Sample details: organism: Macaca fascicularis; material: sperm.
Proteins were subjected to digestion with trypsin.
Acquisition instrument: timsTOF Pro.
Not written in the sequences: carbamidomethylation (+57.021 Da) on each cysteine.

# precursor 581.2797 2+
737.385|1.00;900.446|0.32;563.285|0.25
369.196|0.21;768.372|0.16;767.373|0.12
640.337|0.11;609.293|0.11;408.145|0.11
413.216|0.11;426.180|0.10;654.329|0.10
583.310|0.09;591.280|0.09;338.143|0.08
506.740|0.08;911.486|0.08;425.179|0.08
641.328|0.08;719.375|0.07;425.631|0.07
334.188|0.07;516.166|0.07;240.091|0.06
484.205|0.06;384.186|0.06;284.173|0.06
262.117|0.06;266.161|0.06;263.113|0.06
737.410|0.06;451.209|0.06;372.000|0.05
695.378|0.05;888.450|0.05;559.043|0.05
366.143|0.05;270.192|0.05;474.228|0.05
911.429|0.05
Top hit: NFYPGVAEHK
Match confidence: very strong, 99%
Modified residues: none; Monoisotopic mass: 1160.5615 Da; Precursor error: -14.3 ppm; Share of listed intensity explained: 52%; Bond coverage: 6 of 9; Order not fixed by the main ion series: N1-F2, V6-A7, H9-K10
Annotated peaks: 262.12 b2; 266.16 y2-H2O; 284.17 y2; 338.14 internal AEH; 369.20 y7++; 408.15 b3-NH3; 413.22 y3; 425.18 b3; 583.31 y5; 640.34 y6; 719.38 y7-H2O; 737.39 y7; 900.45 y8